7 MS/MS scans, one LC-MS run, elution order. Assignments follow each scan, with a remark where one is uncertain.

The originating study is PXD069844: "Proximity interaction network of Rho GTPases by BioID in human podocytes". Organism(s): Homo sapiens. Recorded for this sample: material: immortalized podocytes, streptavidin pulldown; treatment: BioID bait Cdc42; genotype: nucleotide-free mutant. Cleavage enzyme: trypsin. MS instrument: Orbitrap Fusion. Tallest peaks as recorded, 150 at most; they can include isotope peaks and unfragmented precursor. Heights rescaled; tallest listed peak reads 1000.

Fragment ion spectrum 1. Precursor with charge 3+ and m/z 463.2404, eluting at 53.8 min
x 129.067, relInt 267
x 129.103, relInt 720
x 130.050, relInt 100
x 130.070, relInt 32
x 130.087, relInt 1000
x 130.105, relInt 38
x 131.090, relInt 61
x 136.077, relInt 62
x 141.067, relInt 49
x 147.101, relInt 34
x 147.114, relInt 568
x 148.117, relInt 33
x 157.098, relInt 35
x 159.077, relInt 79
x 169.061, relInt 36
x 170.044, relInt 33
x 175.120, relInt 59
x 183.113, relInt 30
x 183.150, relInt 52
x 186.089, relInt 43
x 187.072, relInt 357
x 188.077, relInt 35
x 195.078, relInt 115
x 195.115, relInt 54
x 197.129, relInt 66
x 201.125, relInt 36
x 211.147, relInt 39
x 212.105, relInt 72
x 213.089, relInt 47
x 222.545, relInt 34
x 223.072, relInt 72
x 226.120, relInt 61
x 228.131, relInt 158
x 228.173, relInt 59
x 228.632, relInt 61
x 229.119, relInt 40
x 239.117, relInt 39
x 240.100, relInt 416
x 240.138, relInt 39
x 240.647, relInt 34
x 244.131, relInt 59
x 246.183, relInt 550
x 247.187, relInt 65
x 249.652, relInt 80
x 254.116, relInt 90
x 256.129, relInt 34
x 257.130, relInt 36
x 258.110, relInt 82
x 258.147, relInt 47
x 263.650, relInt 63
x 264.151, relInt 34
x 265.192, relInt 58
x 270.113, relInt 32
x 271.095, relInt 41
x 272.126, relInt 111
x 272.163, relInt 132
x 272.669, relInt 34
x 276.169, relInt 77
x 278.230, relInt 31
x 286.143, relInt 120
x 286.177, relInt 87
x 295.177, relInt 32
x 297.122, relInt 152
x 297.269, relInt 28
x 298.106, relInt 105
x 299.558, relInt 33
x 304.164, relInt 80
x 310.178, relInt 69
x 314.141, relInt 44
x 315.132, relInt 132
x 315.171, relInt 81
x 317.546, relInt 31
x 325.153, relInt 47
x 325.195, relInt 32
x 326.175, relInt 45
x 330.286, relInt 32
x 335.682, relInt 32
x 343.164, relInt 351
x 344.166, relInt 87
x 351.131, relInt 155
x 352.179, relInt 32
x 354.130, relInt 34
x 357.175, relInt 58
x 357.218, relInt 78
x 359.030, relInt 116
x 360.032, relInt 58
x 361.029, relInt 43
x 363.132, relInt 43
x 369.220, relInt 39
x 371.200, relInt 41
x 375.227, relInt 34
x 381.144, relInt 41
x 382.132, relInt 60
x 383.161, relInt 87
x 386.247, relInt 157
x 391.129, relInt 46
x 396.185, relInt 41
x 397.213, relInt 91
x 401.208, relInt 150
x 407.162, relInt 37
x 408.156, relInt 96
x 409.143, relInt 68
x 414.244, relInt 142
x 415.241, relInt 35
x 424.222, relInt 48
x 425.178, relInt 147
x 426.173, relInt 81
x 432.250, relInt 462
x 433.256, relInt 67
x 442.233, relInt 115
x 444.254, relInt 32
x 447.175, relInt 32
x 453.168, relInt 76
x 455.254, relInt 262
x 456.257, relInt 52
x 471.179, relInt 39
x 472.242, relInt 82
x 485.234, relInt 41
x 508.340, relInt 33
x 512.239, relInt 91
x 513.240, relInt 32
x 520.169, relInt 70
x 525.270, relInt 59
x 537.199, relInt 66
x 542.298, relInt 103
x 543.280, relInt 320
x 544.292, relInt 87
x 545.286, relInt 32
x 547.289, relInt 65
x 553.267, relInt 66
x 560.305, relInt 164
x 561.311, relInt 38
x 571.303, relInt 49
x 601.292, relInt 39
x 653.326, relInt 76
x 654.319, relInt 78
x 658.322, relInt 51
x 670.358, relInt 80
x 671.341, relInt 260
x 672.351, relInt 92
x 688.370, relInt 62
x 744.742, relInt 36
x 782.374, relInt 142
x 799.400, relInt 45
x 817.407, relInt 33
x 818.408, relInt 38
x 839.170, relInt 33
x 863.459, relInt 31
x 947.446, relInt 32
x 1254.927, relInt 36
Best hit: VK(+58.01)DAVEQQGEVK [fair]
Measured neutral mass: 1386.699 Da
Fragment matches: 130.087 y1-NH3, 129.103 y1-H2O, 147.114 y1, 246.183 y2, 432.250 y4, 543.280 y5-NH3, 671.341 y6-NH3, 560.305 y5, 297.122 internal QGE-H2O, 401.208 b3, 414.244 y4-H2O, 315.132 internal QGE, 286.143 internal DAV, 542.298 y5-H2O, 286.177 b2, 472.242 b4, 670.358 y6-H2O, 357.218 y3-H2O, 433.256 y4 13C, 247.187 y2 13C, 688.370 y6, 131.090 y1-NH3 13C, 228.173 y2-H2O, 571.303 b5, 799.400 y7-H2O, 561.311 y5 13C, 375.227 y3, 817.407 y7, 148.117 y1 13C, 335.682 y6-H2O++

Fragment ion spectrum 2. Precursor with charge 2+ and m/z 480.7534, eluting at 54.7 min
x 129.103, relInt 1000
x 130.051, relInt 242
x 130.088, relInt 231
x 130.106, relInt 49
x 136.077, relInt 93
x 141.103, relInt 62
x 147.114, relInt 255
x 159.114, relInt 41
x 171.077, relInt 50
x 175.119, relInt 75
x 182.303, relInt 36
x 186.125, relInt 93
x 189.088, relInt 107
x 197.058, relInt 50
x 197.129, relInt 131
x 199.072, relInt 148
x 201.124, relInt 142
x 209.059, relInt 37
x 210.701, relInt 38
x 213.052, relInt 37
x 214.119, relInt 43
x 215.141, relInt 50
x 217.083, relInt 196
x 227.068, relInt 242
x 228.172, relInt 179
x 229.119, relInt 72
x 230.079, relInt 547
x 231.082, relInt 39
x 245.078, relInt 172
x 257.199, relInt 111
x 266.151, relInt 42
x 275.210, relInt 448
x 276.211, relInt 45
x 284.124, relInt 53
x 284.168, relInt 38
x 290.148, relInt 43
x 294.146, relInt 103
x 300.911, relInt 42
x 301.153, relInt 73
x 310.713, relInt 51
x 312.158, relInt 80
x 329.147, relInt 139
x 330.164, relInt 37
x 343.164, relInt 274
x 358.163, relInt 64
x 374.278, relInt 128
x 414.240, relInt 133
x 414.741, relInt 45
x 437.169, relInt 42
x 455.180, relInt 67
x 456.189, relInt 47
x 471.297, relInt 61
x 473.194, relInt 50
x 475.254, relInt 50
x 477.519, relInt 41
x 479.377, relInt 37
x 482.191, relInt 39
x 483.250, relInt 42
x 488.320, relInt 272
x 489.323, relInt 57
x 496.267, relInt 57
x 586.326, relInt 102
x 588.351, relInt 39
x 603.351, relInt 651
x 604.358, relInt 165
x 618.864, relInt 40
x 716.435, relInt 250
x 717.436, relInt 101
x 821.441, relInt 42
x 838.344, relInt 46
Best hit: (+27.99)-SEIDNVKK [good]
Monoisotopic mass: 959.4924 Da | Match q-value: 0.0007 | Organism: Homo sapiens | Measured neutral mass: 959.492 Da
Fragment matches: 129.103 y1-H2O, 603.351 y5, 230.079 internal DN, 275.210 y2, 343.164 internal IDN, 488.320 y4, 147.114 y1, 716.435 y6, 227.068 b2-H2O, 130.088 y1-NH3, 217.083 a2, 228.172 internal VK, 245.078 b2, 604.358 y5 13C, 201.124 internal ID-CO, 329.147 internal DNV, 414.240 y7-H2O++, 374.278 y3, 257.199 y2-H2O, 586.326 y5-NH3, 717.436 y6 13C, 186.125 internal NV-CO, 229.119 internal ID, 455.180 b4-H2O, 358.163 b3, 471.297 y4-NH3, 489.323 y4 13C, 473.194 b4, 130.106 y1-H2O 13C, 276.211 y2 13C, 414.741 y7-H2O++ 13C, 214.119 internal NV, 231.082 internal DN 13C, 330.164 a3

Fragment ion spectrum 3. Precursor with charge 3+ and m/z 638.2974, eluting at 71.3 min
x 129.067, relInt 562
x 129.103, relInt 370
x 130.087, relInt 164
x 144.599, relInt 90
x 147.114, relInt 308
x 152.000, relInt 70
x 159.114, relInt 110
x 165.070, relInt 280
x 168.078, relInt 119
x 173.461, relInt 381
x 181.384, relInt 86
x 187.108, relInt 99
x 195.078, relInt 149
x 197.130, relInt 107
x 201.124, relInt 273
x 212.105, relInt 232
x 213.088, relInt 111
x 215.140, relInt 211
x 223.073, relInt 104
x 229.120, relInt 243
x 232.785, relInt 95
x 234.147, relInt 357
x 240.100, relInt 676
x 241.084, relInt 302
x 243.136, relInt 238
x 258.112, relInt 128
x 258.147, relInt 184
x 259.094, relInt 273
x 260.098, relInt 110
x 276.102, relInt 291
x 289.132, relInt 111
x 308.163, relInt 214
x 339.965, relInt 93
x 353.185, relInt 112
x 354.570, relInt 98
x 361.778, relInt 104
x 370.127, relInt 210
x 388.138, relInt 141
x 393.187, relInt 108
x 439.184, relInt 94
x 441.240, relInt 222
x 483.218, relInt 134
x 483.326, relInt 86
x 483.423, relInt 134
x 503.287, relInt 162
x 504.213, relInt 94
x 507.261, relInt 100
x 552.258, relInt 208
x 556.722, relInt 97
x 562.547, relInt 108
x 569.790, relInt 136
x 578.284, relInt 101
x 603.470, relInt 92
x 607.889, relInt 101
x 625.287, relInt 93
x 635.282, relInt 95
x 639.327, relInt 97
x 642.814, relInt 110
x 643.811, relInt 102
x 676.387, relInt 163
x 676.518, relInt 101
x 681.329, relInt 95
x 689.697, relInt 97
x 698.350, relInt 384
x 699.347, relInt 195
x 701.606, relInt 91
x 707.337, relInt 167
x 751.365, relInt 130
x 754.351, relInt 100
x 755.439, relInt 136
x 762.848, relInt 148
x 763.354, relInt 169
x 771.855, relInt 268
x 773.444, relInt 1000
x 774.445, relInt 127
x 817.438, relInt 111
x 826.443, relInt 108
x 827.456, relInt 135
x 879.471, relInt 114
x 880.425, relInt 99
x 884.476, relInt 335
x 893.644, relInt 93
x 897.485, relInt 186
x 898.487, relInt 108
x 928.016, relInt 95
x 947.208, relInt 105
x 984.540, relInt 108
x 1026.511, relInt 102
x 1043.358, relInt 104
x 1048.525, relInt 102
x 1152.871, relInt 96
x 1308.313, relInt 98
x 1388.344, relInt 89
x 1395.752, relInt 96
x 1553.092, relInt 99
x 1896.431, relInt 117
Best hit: no peptide assigned
Measured neutral mass: 1911.870 Da

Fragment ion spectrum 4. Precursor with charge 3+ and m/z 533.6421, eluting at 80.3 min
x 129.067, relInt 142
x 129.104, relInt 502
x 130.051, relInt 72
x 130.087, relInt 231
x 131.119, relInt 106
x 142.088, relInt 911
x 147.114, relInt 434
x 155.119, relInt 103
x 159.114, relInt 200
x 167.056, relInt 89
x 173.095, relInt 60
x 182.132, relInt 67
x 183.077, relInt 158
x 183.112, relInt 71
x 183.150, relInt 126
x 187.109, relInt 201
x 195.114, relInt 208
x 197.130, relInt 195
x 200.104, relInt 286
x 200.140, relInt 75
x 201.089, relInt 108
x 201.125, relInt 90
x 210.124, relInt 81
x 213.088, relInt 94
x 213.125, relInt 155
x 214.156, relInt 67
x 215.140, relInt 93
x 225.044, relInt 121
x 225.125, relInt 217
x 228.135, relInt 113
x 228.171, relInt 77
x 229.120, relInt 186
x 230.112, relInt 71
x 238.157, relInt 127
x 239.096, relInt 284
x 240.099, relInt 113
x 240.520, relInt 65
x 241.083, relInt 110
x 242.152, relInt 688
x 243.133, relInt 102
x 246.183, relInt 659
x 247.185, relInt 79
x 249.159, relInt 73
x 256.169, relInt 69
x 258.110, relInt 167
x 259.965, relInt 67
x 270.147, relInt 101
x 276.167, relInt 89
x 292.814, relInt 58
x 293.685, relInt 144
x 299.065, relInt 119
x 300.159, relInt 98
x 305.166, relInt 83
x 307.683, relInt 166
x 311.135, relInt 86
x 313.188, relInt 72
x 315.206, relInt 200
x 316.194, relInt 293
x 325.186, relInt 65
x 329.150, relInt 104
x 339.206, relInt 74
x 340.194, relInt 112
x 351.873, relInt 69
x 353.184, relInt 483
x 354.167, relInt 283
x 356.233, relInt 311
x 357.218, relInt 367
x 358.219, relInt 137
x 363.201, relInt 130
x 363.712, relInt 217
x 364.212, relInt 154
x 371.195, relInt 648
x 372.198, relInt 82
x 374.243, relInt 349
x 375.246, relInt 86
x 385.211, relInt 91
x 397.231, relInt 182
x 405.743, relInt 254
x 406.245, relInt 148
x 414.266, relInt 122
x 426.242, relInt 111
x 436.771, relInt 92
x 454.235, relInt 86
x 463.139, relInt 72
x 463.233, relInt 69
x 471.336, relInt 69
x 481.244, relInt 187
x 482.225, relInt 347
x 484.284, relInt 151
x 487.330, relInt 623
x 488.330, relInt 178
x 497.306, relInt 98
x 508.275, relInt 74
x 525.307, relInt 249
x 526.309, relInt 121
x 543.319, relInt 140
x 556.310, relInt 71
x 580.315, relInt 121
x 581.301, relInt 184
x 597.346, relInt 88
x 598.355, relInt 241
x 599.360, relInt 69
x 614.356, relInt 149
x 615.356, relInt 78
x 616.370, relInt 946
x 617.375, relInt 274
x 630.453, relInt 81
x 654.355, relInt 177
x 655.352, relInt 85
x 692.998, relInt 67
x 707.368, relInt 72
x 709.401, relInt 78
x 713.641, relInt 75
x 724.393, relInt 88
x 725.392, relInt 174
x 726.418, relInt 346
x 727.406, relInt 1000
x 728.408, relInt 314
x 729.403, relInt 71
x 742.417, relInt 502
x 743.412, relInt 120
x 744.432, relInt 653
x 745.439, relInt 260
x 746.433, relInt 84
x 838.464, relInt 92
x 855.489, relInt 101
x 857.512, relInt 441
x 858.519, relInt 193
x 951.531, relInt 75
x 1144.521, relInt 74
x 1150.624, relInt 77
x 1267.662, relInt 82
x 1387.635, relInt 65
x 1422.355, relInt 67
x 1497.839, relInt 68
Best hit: K(+58.01)KVEAQLQELQVK [fair]; else KK(+58.01)VEAQLQELQVK [speculative]
Too few site-determining ions to place the modification firmly.
Measured neutral mass: 1597.904 Da
Fragment matches, taking the likeliest candidate: 727.406 y6-NH3, 616.370 y5, 242.152 internal QL, 246.183 y2, 744.432 y6, 371.195 internal LQE, 487.330 y4, 129.104 y1-H2O, 742.417 b6, 353.184 internal LQE-H2O, 857.512 y7, 147.114 y1, 357.218 y3-NH3, 374.243 y3, 726.418 y6-H2O, 728.408 y6-NH3 13C, 356.233 y3-H2O, 200.104 internal AQ, 617.375 y5 13C, 745.439 y6 13C, 525.307 b4-H2O, 598.355 y5-H2O, 130.087 y1-NH3, 363.712 y6-H2O++, 315.206 b2, 159.114 a1, 858.519 y7 13C, 229.120 internal VE, 488.330 y4 13C, 725.392 b6-NH3, 258.110 internal QE, 307.683 b5++, 183.077 internal EA-H2O, 364.212 y6-H2O++ 13C, 484.284 y8-H2O++, 614.356 b5, 543.319 b4, 358.219 y3-NH3 13C, 363.201 b6-NH3++, 526.309 b4-H2O 13C, 240.099 internal QE-H2O, 228.135 internal QV, 201.089 internal EA, 329.150 internal EAQ, 855.489 b7, 300.159 internal VEA, 838.464 b7-NH3, 201.125 internal VE-CO, 724.393 b6-H2O, 311.135 internal EAQ-H2O, 375.246 y3 13C, 372.198 internal LQE 13C, 247.185 y2 13C, 615.356 b5 13C, 228.171 y2-H2O, 200.140 internal QV-CO, 313.188 internal AQL, 599.360 y5-H2O 13C, 214.156 internal QL-CO, 173.095 internal EA-CO

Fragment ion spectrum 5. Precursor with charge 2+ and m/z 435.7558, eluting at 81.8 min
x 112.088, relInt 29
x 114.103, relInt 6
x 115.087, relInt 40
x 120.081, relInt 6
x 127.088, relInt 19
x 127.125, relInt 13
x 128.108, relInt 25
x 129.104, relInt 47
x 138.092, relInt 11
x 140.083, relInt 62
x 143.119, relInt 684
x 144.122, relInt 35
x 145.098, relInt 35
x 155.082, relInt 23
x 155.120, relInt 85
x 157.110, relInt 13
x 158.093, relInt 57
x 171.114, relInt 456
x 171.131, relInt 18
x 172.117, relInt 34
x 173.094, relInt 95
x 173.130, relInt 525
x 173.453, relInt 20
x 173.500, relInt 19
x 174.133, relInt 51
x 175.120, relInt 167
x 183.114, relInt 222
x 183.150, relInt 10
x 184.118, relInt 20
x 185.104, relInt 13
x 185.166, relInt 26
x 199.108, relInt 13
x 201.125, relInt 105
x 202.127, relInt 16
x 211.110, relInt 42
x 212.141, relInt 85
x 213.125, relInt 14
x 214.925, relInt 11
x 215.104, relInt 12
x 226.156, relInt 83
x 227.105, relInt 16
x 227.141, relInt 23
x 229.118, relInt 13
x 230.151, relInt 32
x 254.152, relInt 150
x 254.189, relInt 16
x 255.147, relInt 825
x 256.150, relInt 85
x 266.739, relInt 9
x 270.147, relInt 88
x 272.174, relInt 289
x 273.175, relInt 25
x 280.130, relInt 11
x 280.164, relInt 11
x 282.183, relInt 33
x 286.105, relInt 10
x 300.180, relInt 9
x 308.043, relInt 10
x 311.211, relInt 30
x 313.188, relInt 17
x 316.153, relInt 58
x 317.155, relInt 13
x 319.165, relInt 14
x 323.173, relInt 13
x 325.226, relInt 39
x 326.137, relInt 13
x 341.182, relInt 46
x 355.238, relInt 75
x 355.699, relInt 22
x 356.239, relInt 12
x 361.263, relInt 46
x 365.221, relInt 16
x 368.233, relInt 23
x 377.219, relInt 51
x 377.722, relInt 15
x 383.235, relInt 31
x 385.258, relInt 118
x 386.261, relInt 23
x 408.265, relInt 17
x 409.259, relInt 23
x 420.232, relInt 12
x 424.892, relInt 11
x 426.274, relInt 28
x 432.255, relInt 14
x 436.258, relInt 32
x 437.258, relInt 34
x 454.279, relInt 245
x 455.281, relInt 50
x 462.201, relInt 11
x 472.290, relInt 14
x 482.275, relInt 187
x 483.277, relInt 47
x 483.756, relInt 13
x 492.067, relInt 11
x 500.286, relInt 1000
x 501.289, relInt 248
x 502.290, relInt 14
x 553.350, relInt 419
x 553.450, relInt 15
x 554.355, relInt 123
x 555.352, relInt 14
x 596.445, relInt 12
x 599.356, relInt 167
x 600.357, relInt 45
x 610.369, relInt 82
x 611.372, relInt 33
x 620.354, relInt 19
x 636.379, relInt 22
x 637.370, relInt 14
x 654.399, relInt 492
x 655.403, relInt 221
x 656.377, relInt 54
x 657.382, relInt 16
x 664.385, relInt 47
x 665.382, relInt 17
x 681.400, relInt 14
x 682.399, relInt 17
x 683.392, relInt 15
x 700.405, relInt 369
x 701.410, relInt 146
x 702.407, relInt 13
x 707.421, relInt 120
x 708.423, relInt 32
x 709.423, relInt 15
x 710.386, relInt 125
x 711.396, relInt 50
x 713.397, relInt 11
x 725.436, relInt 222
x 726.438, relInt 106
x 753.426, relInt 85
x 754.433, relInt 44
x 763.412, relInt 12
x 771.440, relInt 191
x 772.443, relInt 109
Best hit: VATVS(+27.99)LPR [good]
Monoisotopic mass: 869.4971 Da | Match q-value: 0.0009 | Organism: Sus scrofa | Measured neutral mass: 869.497 Da
Fragment matches: 500.286 y4, 255.147 y2-NH3, 143.119 a2, 173.130 internal TV-CO, 171.114 b2, 700.405 y6, 272.174 y2, 501.289 y4 13C, 183.114 internal TV-H2O, 771.440 y7, 482.275 y4-H2O, 599.356 y5, 175.120 y1, 254.152 b3-H2O, 701.410 y6 13C, 385.258 y3, 772.443 y7 13C, 201.125 internal TV, 173.094 internal AT, 753.426 y7-H2O, 256.150 y2-NH3 13C, 316.153 internal TVS(+27.99), 158.093 y1-NH3, 174.133 internal TV-CO 13C, 377.219 y7-H2O++, 483.277 y4-H2O 13C, 600.357 y5 13C, 754.433 y7-H2O 13C, 211.110 internal S(+27.99)L-H2O, 145.098 internal AT-CO, 144.122 a2 13C, 172.117 b2 13C, 112.088 immonium R-NH3, 273.175 y2 13C, 368.233 y3-NH3, 155.082 internal AT-H2O, 386.261 y3 13C, 184.118 internal TV-H2O 13C, 682.399 y6-H2O, 202.127 internal TV 13C, 377.722 y7-H2O++ 13C, 502.290 y4 13C2, 317.155 internal TVS(+27.99) 13C, 702.407 y6 13C2, 229.118 internal S(+27.99)L, 157.110 y1-H2O, 215.104 internal VS(+27.99), 300.180 y5++

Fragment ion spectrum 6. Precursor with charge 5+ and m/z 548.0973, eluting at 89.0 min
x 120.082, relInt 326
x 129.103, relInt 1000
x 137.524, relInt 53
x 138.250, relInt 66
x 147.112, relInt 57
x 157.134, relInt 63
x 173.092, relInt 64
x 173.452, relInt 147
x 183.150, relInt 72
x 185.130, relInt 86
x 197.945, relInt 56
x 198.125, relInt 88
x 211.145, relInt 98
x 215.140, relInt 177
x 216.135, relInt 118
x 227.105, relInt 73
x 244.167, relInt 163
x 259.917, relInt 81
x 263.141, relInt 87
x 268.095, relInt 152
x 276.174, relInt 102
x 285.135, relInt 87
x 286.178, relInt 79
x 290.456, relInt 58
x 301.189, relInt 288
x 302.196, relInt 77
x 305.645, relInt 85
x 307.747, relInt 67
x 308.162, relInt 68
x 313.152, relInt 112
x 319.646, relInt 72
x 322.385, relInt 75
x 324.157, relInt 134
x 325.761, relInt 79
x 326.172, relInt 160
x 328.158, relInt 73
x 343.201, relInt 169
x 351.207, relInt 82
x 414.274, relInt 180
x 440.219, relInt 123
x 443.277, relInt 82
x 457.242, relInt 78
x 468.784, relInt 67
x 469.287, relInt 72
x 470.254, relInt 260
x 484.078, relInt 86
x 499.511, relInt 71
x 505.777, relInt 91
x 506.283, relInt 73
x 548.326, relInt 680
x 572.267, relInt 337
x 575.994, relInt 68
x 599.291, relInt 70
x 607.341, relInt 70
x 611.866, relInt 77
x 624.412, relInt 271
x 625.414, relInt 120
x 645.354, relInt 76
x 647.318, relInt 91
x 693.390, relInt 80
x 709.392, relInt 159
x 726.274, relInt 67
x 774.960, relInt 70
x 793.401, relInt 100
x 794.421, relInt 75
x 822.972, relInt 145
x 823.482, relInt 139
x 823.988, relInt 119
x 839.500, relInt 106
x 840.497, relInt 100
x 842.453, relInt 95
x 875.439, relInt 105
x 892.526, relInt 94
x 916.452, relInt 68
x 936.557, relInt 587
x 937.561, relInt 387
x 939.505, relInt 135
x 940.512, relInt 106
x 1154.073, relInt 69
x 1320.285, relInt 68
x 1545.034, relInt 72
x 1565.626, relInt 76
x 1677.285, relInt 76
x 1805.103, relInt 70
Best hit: KDVNDTGSFKPPEVASKPSGAPIIGPK [firm]
Monoisotopic mass: 2735.4494 Da | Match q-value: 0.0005 | Organism: Homo sapiens | Measured neutral mass: 2735.450 Da
Fragment matches: 129.103 y1-H2O, 936.557 y10, 937.561 y10 13C, 572.267 b5, 120.082 immonium F, 301.189 y3, 624.412 y6, 414.274 y4, 343.201 b3, 244.167 y2, 326.172 b3-NH3, 822.972 y17++, 324.157 internal PPE, 440.219 b4-NH3, 625.414 y6 13C, 216.135 a2, 313.152 internal PSGA, 839.500 y9, 840.497 y9 13C, 793.401 b15++, 457.242 b4, 611.866 y13++, 328.158 b6-H2O++, 227.105 b2-NH3, 469.287 y10++ 13C, 468.784 y10++, 147.112 y1

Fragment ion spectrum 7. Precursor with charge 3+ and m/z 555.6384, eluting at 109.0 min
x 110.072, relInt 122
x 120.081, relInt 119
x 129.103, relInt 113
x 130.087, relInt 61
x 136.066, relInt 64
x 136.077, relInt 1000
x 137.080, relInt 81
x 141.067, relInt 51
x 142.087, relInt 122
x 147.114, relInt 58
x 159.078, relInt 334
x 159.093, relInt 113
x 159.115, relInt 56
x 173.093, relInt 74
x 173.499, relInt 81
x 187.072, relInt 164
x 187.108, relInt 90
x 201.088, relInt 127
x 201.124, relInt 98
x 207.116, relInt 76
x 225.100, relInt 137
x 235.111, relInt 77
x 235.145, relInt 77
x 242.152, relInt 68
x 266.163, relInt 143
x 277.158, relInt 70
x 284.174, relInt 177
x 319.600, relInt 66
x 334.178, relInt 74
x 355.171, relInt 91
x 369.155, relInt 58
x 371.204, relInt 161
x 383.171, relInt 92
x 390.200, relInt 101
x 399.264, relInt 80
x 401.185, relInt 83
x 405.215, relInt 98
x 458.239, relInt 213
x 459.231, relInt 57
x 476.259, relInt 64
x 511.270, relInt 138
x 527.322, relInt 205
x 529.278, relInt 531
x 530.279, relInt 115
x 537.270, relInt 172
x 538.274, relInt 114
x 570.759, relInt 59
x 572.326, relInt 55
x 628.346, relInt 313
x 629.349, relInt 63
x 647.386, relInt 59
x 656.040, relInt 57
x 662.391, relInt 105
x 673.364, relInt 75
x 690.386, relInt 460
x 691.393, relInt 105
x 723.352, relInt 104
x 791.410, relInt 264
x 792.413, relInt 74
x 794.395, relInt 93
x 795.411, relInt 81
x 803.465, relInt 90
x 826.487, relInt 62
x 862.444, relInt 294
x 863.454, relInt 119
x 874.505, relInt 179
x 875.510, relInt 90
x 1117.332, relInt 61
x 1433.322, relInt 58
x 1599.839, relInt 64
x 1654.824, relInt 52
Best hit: K(+58.01)VIQYLAYVASSHK [fair]
Measured neutral mass: 1663.893 Da
Fragment matches: 136.077 immonium Y, 529.278 y5, 690.386 b5, 159.078 internal AS, 628.346 y6, 862.444 y8, 791.410 y7, 458.239 y4, 527.322 b4, 874.505 b7, 284.174 y2, 371.204 y3, 266.163 y2-H2O, 511.270 y5-H2O, 225.100 internal SH, 110.072 immonium H, 863.454 y8 13C, 530.279 y5 13C, 129.103 y1-H2O, 662.391 a5, 691.393 b5 13C, 405.215 internal IQY, 383.171 internal ASSH, 803.465 b6, 875.510 b7 13C, 137.080 immonium Y 13C, 399.264 b3, 235.111 internal AY, 207.116 internal AY-CO, 673.364 b5-NH3, 792.413 y7 13C, 334.178 internal AYV, 277.158 internal YL, 242.152 internal IQ, 629.349 y6 13C, 130.087 y1-NH3, 147.114 y1, 159.115 a1, 141.067 internal AS-H2O